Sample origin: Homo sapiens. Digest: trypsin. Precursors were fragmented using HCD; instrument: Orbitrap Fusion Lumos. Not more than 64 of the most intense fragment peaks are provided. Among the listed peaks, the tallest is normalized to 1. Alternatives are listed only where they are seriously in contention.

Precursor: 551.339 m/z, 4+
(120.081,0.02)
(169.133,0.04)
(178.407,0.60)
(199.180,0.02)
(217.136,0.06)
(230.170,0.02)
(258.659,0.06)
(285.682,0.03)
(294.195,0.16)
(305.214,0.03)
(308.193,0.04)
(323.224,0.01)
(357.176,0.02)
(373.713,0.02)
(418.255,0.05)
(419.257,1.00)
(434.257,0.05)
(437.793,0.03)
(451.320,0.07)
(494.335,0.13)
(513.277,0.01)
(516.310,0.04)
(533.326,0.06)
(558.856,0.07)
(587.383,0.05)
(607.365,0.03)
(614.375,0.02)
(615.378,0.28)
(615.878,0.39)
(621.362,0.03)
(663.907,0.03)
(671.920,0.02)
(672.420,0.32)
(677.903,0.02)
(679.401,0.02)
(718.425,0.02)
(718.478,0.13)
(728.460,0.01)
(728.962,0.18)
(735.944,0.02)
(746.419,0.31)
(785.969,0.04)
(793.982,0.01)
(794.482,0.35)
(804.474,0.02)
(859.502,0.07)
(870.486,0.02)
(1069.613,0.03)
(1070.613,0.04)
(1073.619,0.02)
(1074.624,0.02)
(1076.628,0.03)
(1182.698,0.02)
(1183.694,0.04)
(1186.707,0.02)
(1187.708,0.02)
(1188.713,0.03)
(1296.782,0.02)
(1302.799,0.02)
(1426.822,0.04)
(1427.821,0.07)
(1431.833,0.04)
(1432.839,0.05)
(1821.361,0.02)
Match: (+304.21)-NPVMILNELRPGLK(+304.21)
Confidence: confident, 99%
Molecular formula: C87[13C]14H174N22[15N]4O25S | Calculated monoisotopic mass: 2201.3215 Da | Intensity explained: 65% | Bonds covered: 11 of 13 | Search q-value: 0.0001 | Precursor neutral mass: 2201.327 Da | Order not shown by the fragments: P11-L13
Peak assignments: whole tag 305.214 | LNE internal 357.176 | b1 419.257 | y5^2 437.793 | y1 451.320 | y6^2 494.335 | NELR internal 513.277 | b2 516.310 | y7^2 558.856 | a3 587.383 | y8-NH3^2 607.365 | b3 615.378 | y8^2 615.878 | y9-NH3^2 663.907 | y9^2 672.420 | a4 718.425 | y4 718.478 | y10^2 728.962 | b4 746.419 | y11-NH3^2 785.969 | y11^2 794.482 | b5 859.502